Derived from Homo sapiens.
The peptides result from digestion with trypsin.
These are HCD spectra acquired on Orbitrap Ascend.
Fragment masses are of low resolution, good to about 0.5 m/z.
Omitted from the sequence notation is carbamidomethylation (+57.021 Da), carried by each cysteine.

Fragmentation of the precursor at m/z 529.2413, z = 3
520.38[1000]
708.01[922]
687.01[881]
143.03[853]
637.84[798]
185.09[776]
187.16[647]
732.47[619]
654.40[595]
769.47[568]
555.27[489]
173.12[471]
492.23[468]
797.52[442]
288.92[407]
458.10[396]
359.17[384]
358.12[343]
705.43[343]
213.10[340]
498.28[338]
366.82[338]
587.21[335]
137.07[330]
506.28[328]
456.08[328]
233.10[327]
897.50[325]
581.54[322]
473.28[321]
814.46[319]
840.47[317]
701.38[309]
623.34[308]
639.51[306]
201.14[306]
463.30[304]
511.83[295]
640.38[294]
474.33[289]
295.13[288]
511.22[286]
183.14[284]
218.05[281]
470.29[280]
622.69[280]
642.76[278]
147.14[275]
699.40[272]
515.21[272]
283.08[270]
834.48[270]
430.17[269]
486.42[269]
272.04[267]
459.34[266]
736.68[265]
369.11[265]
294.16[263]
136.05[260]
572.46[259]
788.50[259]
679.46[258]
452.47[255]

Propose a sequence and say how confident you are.
DPVTIDCGHVFCR(+10.01)
Confidence: 99%

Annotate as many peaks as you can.
185.09  y1
492.23  y3
473.28  y7++
587.21  y9++
637.84  y10++
213.10  b2
430.17  b8++
498.28  b9++
701.38  b12++
294.16  b3-H2O

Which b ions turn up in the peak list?
b2, b8, b9 and b12.

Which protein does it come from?
Tripartite motif-containing protein 26 (TRIM26, Q12899), residues 25 to 37.

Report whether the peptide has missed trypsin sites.
No, none.